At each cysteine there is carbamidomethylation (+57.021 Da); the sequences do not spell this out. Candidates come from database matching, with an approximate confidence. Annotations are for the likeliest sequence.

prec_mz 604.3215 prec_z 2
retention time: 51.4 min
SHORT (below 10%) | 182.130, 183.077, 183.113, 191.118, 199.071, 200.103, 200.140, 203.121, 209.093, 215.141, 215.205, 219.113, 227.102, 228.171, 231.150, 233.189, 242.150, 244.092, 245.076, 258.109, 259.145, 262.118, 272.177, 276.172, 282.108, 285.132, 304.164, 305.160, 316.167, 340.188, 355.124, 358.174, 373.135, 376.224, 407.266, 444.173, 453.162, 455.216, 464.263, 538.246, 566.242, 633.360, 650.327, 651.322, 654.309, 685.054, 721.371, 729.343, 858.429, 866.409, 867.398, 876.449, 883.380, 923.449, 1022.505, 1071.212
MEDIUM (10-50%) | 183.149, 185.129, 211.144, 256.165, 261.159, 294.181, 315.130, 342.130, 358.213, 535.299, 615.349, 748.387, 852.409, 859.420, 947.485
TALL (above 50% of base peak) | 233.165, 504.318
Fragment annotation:
294.181 → y2 +FK
407.266 → y3 +L
504.318 → y4 +P
633.360 → y5 +E
748.387 → y6 +D
876.449 → y7 +Q
947.485 → y8 +A
261.159 → b2 +FI
276.172 → y2-H2O
615.349 → y5-H2O
858.429 → y7-H2O
859.420 → y7-NH3
233.165 → a2
183.149 → int PL-CO
200.103 → int AQ
209.093 → int EP-H2O
211.144 → int PL
227.102 → int EP
244.092 → int QD
245.076 → int DE
315.130 → int AQD
340.188 → int EPL
342.130 → int DEP
355.124 → int QDE-H2O
358.213 → int PLF
373.135 → int QDE
444.173 → int AQDE
455.216 → int DEPL
Peptide call: FIAQDEPLFK
ID confidence: near certain
Runners-up: none
Monoisotopic mass: 1206.6285 Da; Matched intensity: 71%; Backbone bonds with an ion: 7 of 9; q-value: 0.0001; Protein's organism: Leishmania mexicana; Order taken from the database: F1-I2, F9-K10
Likely co-fragmented peptide: LAAVMADAAAFR (2+), giving b2 185.129, b3 256.165, y4 464.263, y5 535.299, y6 650.327, y8 852.409, y10 1022.505

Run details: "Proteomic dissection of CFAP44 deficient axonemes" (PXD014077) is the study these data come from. The specimen is from Leishmania mexicana MHOM/GT/2001/U1103. Experimental condition: strain: MHOM/GT/2001/U1103 Cas9 T7; material: flagellar skeletons (axonemes) of promastigotes; genotype: parental (Cas9 T7); extract: detergent- and salt-insoluble flagellar skeleton fraction. Digested with trypsin. Precursors were fragmented using HCD; instrument: Q Exactive.